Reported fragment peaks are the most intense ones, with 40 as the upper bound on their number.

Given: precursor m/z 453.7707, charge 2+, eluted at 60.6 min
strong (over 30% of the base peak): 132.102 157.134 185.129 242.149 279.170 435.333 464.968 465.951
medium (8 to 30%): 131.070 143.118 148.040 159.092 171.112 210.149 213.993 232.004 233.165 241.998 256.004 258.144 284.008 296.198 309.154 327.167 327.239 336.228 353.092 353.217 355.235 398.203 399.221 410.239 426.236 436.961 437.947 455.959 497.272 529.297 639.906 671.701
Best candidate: ALGISSVFL
How sure: very high, 99%
Next best: none
Modifications: none
Chemical formula: C43H71N9O12
Calculated monoisotopic mass: 905.5222 Da
Protein match: Phakinin (BFSP2, Q13515)
Residues: 77-85
Organism: Homo sapiens
Observed mass: 905.527 Da
Specificity: one end was not made by the enzyme
Ion assignments:
132.102,y1 +L
279.170,y2 +F
185.129,b2 +AL
242.149,b3 +G
355.235,b4 +I
529.297,b6 +SS
157.134,a2
327.239,a4
258.144,int. GIS

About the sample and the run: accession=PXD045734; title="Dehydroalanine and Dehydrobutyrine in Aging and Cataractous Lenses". Taxonomy: Homo sapiens. Experimental condition: material: lens fiber cells; extract: urea-insoluble fraction; lens region: outer nucleus. Enzyme: trypsin. Fragment spectra were generated by HCD and measured on Q Exactive.